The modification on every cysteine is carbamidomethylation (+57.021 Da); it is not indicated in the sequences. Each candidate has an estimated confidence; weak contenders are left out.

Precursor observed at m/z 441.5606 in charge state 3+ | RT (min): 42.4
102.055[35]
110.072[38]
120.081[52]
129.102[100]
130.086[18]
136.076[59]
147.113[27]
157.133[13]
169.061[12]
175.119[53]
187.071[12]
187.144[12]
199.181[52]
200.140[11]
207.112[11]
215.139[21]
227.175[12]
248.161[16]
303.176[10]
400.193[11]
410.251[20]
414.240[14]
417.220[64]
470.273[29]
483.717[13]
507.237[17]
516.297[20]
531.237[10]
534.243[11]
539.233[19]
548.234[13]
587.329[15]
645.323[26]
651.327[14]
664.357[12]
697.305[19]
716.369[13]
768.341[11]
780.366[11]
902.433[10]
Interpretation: AKISYDEVNQR 99%
Elemental formula: C56H91N17O20
Explained intensity: 31%
Cleavages seen: 6 of 10
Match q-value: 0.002
Protein match: Mammalian ependymin-related protein 1 (DPMN_088272, A0A9D4KTT8)
Observed mass: 1321.660 Da
Order not shown by the fragments: A1-K2, I3-D6
Peaks accounted for: 417.220 [y3]; 136.076 [imm(Y)]; 175.119 [y1]; 102.055 [imm(E)]; 645.323 [y5]; 516.297 [y4]; 200.140 [b2]; 400.193 [y3-NH3]; 303.176 [y2]

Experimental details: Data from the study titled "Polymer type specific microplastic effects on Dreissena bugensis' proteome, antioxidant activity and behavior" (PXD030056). The biological source of the sample is Dreissena rostriformis bugensis. Experimental condition: material: digestive gland. Enzyme used for proteolysis: trypsin. MS used: Q Exactive HF-X.